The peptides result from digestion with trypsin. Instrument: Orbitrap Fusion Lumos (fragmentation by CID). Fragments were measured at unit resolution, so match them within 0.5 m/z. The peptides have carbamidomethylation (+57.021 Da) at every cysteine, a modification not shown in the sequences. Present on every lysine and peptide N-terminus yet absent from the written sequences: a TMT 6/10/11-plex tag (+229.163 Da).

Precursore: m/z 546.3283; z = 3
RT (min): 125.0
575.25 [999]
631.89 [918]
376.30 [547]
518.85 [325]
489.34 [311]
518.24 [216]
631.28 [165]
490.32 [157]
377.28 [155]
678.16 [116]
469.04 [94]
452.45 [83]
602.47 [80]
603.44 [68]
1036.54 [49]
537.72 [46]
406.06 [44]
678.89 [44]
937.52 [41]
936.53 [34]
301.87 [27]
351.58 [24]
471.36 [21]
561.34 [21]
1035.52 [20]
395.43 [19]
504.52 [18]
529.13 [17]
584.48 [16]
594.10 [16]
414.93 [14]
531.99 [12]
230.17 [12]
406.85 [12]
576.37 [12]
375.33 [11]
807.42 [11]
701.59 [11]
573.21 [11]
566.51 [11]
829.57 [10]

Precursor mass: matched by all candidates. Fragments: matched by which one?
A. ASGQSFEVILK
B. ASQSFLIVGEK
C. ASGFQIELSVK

Answer A: ASGQSFEVILK.

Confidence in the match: 95%
Peak assignments:
301.87 → y3^2+
376.30 → y1
377.28 → y1 M+1
469.04 → b7^2+
471.36 → y2-18
489.34 → y2
518.24 → b8^2+
575.25 → b9^2+
602.47 → y3
631.28 → b10^2+
807.42 → b6
936.53 → b7
1035.52 → b8